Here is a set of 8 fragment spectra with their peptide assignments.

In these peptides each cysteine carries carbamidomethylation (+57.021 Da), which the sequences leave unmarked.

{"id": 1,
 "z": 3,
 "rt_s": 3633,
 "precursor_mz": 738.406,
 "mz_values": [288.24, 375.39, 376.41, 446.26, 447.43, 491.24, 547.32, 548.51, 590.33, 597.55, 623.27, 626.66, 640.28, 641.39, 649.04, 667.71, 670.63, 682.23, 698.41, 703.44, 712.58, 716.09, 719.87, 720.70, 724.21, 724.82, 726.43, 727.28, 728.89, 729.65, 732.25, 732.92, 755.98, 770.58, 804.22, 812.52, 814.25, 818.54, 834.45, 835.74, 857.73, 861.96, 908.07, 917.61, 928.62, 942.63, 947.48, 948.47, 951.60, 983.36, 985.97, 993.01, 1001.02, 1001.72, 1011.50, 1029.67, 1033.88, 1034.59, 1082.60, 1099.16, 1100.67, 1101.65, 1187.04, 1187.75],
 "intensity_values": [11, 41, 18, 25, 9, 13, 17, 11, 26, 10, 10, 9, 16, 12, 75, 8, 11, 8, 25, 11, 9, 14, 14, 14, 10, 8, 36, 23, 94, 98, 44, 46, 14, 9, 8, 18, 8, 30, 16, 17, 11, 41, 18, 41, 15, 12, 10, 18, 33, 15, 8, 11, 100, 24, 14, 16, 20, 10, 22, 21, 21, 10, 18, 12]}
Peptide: LVVSTSSSLLHTAVDLVNETK (0.99)
Modifications: none | Bonds covered: 12 of 20 | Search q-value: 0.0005 | Residues whose order the peaks leave open: L1-V2, S8-L9, L10-A13, N18-K21
Assigned peaks: 491.24 (y4), 590.33 (y5), 649.04 (b13^2), 670.63 (y12^2), 698.41 (b14^2), 703.44 (y6), 755.98 (b15^2), 770.58 (y14^2), 812.52 (b16^2), 814.25 (y15^2), 818.54 (y7), 857.73 (y16^2), 861.96 (b17^2), 908.07 (y17^2), 917.61 (y8), 951.60 (y18^2), 1001.02 (y19^2)

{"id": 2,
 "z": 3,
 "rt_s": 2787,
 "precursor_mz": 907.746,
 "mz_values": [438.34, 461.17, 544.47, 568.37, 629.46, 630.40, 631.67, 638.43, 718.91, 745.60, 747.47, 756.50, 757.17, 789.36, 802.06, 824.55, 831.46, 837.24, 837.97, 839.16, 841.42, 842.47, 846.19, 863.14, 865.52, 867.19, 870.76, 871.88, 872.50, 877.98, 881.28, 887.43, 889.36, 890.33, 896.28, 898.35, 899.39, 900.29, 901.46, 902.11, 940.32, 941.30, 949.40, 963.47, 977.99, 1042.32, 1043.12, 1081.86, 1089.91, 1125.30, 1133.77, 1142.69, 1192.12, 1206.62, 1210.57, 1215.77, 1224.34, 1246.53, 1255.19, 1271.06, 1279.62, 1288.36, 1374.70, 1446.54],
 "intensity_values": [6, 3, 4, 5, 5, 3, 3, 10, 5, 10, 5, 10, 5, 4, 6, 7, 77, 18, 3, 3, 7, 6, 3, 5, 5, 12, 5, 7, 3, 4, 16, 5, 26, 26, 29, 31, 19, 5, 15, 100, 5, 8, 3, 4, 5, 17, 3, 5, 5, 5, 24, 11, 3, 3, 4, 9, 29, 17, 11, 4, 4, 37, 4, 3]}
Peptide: VIPSFMCQGGDFTAGNGTGGESIYGAK (0.90)
Modifications: only the fixed ones | Bonds covered: 12 of 26 | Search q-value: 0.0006 | Residues whose order the peaks leave open: V1-I2, S4-F5, M6-Q8, G9-A14, G15-T18, S22-I23, G25-A26
Assigned peaks: 438.34 (y4), 544.47 (b5), 638.43 (y6), 756.50 (b14^2 or y16-18^2), 824.55 (y8), 881.28 (y9), 902.11 (p-18^3), 949.40 (b19^2), 963.47 (b8), 977.99 (b20^2), 1042.32 (b21^2), 1133.77 (b23-18^2), 1142.69 (b23^2), 1206.62 (y24^2), 1210.57 (y13), 1224.34 (b24^2), 1246.53 (y25-17^2 or y25-18^2), 1255.19 (y25^2), 1288.36 (b26^2)

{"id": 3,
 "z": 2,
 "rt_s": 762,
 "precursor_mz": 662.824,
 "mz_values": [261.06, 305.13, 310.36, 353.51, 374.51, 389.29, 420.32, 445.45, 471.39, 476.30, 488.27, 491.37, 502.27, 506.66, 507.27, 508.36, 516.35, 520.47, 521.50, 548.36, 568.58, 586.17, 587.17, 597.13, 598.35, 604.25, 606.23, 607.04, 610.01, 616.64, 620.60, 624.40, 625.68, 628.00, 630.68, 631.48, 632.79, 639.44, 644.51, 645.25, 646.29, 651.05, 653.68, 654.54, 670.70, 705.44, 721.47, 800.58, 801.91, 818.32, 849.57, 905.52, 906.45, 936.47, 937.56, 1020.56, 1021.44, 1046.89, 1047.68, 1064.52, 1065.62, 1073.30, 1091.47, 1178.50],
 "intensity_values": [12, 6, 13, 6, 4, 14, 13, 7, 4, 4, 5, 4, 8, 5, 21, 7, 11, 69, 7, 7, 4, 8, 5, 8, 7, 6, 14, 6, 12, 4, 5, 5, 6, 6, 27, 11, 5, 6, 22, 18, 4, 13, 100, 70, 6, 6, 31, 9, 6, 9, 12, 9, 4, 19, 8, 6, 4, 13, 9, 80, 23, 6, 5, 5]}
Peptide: IM[Oxidation]QSQTLSDASK (0.99)
Modifications: oxidation on M2 | Bonds covered: 11 of 11 | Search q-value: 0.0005 | Residues whose order the peaks leave open: none
Assigned peaks: 261.06 (b2), 305.13 (y3), 389.29 (b3), 420.32 (y4), 476.30 (b4), 507.27 (y5), 508.36 (y5+i), 586.17 (b5-18), 604.25 (b5), 606.23 (y11^2), 653.68 (p-18^2), 705.44 (b6), 721.47 (y7), 800.58 (b7-18), 818.32 (b7), 849.57 (y8), 905.52 (b8), 906.45 (b8+i), 936.47 (y9), 937.56 (y9+i), 1020.56 (b9), 1021.44 (b9+i), 1064.52 (y10), 1065.62 (y10+i), 1091.47 (b10), 1178.50 (b11)

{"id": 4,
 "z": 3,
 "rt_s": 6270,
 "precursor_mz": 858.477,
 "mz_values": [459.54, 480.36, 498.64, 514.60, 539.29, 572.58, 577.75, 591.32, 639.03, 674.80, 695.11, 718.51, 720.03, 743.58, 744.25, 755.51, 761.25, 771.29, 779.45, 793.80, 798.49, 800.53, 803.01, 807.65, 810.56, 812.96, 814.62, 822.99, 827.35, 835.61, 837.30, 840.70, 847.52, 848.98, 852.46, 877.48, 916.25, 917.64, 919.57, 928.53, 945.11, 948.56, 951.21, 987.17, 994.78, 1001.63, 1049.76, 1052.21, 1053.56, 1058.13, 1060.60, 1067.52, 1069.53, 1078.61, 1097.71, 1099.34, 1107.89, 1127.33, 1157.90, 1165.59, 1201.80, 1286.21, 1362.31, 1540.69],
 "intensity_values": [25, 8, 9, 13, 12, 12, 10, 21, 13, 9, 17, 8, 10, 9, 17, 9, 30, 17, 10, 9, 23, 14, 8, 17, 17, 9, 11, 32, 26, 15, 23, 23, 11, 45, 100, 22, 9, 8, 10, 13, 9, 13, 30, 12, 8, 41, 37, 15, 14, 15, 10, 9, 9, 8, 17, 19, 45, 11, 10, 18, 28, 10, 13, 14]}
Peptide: SGHPILIIAEDIEQEALATLVVNK (0.90)
Modifications: none | Bonds covered: 6 of 23 | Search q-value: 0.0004 | Residues whose order the peaks leave open: S1-I7, I8-E13, Q14-A18, V22-K24
Assigned peaks: 695.11 (b13^2), 718.51 (b7), 852.46 (p-18^3), 928.53 (y9 or y17^2), 951.21 (b18^2), 1001.63 (b19^2), 1058.13 (b20^2), 1107.89 (b21^2)

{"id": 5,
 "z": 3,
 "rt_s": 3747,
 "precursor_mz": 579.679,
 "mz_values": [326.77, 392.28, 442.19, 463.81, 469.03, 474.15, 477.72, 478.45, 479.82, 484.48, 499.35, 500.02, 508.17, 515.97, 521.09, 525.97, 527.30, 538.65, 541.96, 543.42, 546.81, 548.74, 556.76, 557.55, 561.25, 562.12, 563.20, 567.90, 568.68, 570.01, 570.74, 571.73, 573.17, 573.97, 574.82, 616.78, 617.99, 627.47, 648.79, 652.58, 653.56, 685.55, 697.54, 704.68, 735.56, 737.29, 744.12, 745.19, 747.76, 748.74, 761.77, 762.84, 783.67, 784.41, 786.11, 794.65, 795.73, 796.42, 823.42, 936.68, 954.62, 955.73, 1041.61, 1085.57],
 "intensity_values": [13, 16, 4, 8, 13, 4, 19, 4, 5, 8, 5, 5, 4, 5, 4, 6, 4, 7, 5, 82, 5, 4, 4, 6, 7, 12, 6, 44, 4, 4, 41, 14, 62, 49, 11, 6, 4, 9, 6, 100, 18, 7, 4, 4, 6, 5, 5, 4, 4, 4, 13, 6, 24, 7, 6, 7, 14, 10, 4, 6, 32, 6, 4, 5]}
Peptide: LPTEVISTIMPLPVVK (0.90)
Modifications: none | Bonds covered: 3 of 15 | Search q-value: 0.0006 | Residues whose order the peaks leave open: L1-I9, P11-V15
Assigned peaks: 326.77 (y6^2), 392.28 (y7^2), 469.03 (b9-18^2), 477.72 (b9^2), 652.58 (y6), 783.67 (y7), 796.42 (b15^2), 954.62 (b9), 955.73 (b9+i), 1085.57 (b10)

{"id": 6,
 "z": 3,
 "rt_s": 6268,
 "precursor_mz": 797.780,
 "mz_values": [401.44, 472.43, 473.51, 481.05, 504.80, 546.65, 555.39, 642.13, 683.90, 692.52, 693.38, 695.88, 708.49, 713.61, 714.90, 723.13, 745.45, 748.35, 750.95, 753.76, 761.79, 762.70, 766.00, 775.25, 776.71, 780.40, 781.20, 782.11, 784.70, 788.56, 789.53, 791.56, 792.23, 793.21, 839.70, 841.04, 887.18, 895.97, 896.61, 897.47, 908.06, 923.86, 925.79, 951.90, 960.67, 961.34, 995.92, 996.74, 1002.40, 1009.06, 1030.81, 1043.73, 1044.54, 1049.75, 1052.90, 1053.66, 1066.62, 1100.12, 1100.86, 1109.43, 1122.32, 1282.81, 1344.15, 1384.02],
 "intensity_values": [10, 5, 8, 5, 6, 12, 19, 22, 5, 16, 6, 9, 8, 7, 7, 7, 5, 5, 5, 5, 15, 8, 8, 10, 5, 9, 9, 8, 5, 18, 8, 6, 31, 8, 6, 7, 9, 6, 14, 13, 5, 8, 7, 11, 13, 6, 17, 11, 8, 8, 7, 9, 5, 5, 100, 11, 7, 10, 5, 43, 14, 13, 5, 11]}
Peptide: HIGMIAGGTGITPMLQVIEAILR (0.90)
Modifications: none | Bonds covered: 8 of 22 | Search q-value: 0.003 | Residues whose order the peaks leave open: H1-I11, P13-V17
Assigned peaks: 401.44 (y3), 472.43 (y4), 504.80 (b11^2), 546.65 (b12-18^2), 555.39 (b12^2), 642.13 (y11^2), 692.52 (y12^2), 792.23 (p-18^3), 839.70 (b17^2), 887.18 (b18-18^2), 895.97 (b18^2), 960.67 (b19^2), 995.92 (b20^2), 1043.73 (b21-18^2), 1052.90 (b21^2), 1100.12 (b22-18^2), 1109.43 (b22^2), 1282.81 (y11), 1384.02 (y12)

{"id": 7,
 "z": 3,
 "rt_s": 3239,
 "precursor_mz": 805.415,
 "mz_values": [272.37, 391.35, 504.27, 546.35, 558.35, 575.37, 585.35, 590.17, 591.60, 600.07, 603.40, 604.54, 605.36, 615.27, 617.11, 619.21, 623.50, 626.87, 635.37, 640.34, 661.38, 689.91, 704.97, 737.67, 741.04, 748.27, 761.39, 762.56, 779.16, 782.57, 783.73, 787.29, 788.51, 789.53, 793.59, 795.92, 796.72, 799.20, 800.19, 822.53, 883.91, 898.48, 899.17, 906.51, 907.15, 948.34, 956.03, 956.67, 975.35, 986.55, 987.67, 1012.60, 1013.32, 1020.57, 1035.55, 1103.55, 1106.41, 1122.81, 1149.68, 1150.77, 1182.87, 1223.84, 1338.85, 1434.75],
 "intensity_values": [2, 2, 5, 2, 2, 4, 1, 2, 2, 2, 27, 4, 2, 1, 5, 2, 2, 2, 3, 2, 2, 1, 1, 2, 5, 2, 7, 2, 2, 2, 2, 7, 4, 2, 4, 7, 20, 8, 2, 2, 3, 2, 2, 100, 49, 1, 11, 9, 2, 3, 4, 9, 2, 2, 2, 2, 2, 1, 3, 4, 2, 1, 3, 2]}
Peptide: FGWIVPAYTM[Oxidation]PPDAQHVTVLR (0.90)
Modifications: oxidation on M10 | Bonds covered: 5 of 20 | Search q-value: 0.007 | Residues whose order the peaks leave open: F1-W3, P6-Y8, T9-M10, P11-R21
Assigned peaks: 391.35 (b3), 504.27 (b4), 575.37 (a5), 603.40 (b5), 604.54 (b5+i), 617.11 (y11^2), 741.04 (y13^2), 906.51 (y16^2), 956.03 (y17^2), 1012.60 (y18^2), 1020.57 (y9-18)

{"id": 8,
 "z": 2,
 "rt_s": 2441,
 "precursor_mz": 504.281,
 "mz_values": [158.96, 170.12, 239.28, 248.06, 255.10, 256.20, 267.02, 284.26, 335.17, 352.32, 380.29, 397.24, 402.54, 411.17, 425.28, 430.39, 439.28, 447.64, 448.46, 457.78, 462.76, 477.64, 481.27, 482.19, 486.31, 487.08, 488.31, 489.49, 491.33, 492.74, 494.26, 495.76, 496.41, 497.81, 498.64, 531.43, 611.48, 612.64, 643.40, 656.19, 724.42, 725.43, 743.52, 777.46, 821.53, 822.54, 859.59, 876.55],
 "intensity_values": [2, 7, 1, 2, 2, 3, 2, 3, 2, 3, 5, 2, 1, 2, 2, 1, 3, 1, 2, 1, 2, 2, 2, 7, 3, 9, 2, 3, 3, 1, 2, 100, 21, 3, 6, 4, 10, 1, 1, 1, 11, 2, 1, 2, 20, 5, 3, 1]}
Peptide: WPLYLSTK (0.95)
Modifications: none | Bonds covered: 4 of 7 | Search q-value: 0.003 | Residues whose order the peaks leave open: L5-K8
Assigned peaks: 256.20 (a2), 284.26 (b2), 380.29 (b3-17), 397.24 (b3), 448.46 (y4), 495.76 (p-18^2), 611.48 (y5), 612.64 (y5+i), 724.42 (y6), 725.43 (y6+i), 821.53 (y7), 822.54 (y7+i)

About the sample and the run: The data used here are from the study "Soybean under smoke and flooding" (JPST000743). Proteolysis was carried out with trypsin. The instrument used was LTQ Orbitrap. Low-resolution MS/MS; allow 0.5 m/z on fragment masses.